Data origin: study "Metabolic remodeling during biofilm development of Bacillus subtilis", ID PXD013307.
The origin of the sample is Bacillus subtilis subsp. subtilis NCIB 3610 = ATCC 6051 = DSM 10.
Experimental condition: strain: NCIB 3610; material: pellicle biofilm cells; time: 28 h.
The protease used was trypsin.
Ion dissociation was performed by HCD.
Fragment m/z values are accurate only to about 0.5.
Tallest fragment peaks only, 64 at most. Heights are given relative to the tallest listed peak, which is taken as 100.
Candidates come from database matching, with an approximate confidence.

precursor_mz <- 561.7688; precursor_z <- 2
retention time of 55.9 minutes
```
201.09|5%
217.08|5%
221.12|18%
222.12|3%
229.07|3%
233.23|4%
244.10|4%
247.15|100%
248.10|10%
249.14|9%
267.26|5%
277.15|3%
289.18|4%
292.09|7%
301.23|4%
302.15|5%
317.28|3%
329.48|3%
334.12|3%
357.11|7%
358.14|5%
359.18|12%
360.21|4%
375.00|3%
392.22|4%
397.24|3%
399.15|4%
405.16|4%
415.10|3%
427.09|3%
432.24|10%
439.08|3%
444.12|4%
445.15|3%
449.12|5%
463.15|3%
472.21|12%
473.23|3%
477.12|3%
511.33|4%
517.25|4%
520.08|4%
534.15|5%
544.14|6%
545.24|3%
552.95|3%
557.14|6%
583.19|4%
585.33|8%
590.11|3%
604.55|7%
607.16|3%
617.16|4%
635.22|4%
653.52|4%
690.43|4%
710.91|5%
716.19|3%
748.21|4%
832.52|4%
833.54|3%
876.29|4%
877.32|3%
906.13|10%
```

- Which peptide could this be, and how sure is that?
  1. IGWDLYQPM - 99%

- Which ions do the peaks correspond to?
  y2-H2O	229.07
y2	247.15
b4	472.21
b4 isotope	473.23
b5	585.33
b7	876.29
b7 isotope	877.32